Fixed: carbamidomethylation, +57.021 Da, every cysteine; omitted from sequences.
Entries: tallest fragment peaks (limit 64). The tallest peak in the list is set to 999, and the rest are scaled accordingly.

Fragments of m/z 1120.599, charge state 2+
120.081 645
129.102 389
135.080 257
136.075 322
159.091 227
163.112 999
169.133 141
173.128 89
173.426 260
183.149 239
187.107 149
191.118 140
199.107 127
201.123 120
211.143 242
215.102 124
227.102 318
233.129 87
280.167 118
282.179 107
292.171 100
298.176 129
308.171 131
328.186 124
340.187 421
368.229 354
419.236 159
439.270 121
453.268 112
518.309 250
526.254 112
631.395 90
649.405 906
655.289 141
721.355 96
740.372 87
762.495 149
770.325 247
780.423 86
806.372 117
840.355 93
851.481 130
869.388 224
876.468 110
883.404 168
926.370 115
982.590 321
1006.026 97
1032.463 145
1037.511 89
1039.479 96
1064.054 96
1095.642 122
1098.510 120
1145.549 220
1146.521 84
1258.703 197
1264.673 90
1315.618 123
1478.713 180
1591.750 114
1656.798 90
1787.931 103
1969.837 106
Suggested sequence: IPELGEEDVYIGYLPLAHVL
Conf.: 0.99
Chemical formula: C106H162N22O31
Theoretical neutral mass: 2239.1776 Da
Neutral mass: 2239.183 Da
Cleavage: one end was not made by the enzyme
Order not shown by the fragments: G5-D8, P15-L16, H18-L20
Fragment assignments: 136.075 = imm(Y), 183.149 = a2, 211.143 = b2, 282.179 = int(PLA), 308.171 = int(AHV), 340.187 = b3, 368.229 = y3, 439.270 = y4, 453.268 = b4, 518.309 = int(PLAHV), 526.254 = int(PELGE), 649.405 = y6, 762.495 = y7, 883.404 = b8, 982.590 = y9, 1064.054 = y19 2+, 1095.642 = y10, 1145.549 = b10, 1258.703 = y11, 1315.618 = b12, 1478.713 = b13, 1787.931 = y16

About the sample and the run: Sample organism: Homo sapiens. Recorded for this sample: strain: HEK293T; material: cells; genotype: 3x-FLAG-viperin overexpression; treatment: anti-FLAG pull-down; extract: anti-FLAG immunoprecipitation. Digestion enzyme: trypsin. Measured on Orbitrap Fusion (HCD).